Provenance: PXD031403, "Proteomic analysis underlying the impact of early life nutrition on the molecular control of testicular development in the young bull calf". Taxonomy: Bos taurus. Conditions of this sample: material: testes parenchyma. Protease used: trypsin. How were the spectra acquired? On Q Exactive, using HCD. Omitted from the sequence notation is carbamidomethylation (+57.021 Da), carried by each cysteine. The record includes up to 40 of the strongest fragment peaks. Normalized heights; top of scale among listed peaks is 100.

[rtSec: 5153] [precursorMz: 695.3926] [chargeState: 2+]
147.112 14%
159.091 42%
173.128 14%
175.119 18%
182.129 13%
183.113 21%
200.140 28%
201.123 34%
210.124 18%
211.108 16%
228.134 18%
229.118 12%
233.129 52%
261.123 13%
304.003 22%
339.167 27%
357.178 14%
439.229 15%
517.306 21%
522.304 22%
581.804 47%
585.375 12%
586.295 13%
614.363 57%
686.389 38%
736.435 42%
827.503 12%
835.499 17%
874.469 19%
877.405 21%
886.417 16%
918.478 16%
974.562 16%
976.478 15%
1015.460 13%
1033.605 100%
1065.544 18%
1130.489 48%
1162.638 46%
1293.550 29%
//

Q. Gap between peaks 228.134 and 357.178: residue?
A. Observed 129.044, residue mass 129.043, matched to glutamate (E).

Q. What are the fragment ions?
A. 1033.605: y9 | 1162.638: y10 | 736.435: y6 | 686.389: parent-18(2+) | 201.123: TV internal | 200.140: a2 | 339.167: b3-18 | 522.304: y4 | 183.113: TV-18 internal | 517.306: y9(2+) | 228.134: b2 | 175.119: y1 | 210.124: b2-18 | 835.499: y7 | 211.108: b2-17 | 173.128: TV-28 internal | 357.178: b3 | 229.118: VE internal

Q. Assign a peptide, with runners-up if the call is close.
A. {"QVEPTVTIFLSR": "secure"}

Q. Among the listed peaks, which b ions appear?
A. b2 and b3.